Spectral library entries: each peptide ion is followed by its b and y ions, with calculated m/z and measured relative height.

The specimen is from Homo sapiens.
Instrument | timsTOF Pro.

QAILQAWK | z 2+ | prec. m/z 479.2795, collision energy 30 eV
404.229 -> 10 = y3
532.288 -> 7 = y4
645.372 -> 100 = y5
758.456 -> 11 = y6
811.446 -> 20 = b7
829.493 -> 7 = y7

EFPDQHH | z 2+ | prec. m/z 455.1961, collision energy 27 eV
293.136 -> 94 = y2
421.194 -> 63 = y3
536.221 -> 41 = y4
633.274 -> 100 = y5
780.342 -> 61 = y6

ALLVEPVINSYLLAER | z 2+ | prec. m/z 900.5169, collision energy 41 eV
298.213 -> 29 = b3
304.162 -> 26 = y2
375.199 -> 18 = y3
397.281 -> 100 = b4
488.283 -> 25 = y4
526.324 -> 69 = b5
601.367 -> 18 = y5
623.376 -> 17 = b6
722.445 -> 13 = b7
764.430 -> 30 = y6
835.529 -> 15 = b8
851.462 -> 50 = y7
965.505 -> 24 = y8
1036.604 -> 23 = b10
1078.589 -> 57 = y9
1177.658 -> 22 = y10
1274.710 -> 76 = y11
1403.753 -> 53 = y12
1425.835 -> 15 = b13
1502.821 -> 12 = y13
1615.905 -> 6 = y14

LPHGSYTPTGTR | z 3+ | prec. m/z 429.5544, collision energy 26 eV
276.167 -> 40 = y2
333.188 -> 35 = y3
405.224 -> 46 = b4
434.236 -> 100 = y4
531.289 -> 81 = y5
655.320 -> 12 = b6
795.400 -> 41 = y7

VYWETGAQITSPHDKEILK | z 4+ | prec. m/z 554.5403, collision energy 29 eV
449.218 -> 72 = b3
490.282 -> 88 = y8 2+
502.324 -> 55 = y4
578.261 -> 58 = b4
584.322 -> 60 = y10 2+
679.309 -> 48 = b5
704.893 -> 95 = y12 2+
736.330 -> 50 = b6
745.445 -> 25 = y6
807.367 -> 100 = b7
882.504 -> 51 = y7
979.557 -> 92 = y8
1167.637 -> 18 = y10

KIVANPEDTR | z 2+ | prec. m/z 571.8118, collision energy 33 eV
276.167 -> 55 = y2
412.292 -> 89 = b4
520.236 -> 37 = y4
526.335 -> 26 = b5
617.289 -> 90 = y5
731.332 -> 51 = y6
802.369 -> 86 = y7
867.457 -> 33 = b8
901.437 -> 100 = y8
1014.521 -> 38 = y9

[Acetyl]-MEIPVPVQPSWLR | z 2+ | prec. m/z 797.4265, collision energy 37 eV
303.101 -> 57 = b2
416.185 -> 57 = b3
513.238 -> 73 = b4
561.314 -> 41 = y4
612.306 -> 86 = b5
658.367 -> 76 = y5
786.426 -> 28 = y6
936.486 -> 47 = b8
982.547 -> 52 = y8
1081.615 -> 52 = y9
1178.668 -> 100 = y10

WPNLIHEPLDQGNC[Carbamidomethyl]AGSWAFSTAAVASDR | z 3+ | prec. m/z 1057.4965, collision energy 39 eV
290.146 -> 50 = y2
448.215 -> 47 = y4
618.321 -> 46 = y6
624.350 -> 44 = b5
641.315 -> 56 = y12 2+
689.358 -> 42 = y7
761.409 -> 76 = b6
790.405 -> 66 = y8
877.437 -> 41 = y9
890.452 -> 47 = b7
914.408 -> 32 = y18 2+
945.434 -> 47 = b17 2+
978.437 -> 62 = y19 2+
1024.506 -> 46 = y10
1038.473 -> 50 = b18 2+
1073.992 -> 74 = b19 2+
1095.543 -> 44 = y11
1100.589 -> 50 = b9
1215.616 -> 100 = b10
1425.676 -> 63 = y14

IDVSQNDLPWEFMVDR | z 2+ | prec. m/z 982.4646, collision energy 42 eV
328.187 -> 100 = b3
415.219 -> 28 = b4
667.323 -> 55 = y5
772.347 -> 12 = b7
885.431 -> 52 = b8
982.445 -> 12 = y7
982.484 -> 43 = b9
1079.498 -> 12 = y8
1307.609 -> 31 = y10

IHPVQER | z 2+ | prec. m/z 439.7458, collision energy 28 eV
251.150 -> 18 = b2
432.220 -> 16 = y3
531.289 -> 15 = y4
628.341 -> 100 = y5
704.373 -> 12 = b6
765.400 -> 14 = y6

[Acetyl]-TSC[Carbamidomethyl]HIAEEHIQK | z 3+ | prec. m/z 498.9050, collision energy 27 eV
528.187 -> 75 = b4
552.793 -> 100 = y9 2+
554.230 -> 7 = b9 2+
641.271 -> 34 = b5
654.357 -> 35 = y5
674.801 -> 7 = b11 2+
676.325 -> 72 = y11 2+
712.308 -> 96 = b6
783.400 -> 43 = y6
854.437 -> 80 = y7
967.521 -> 46 = y8
970.393 -> 24 = b8
1104.580 -> 34 = y9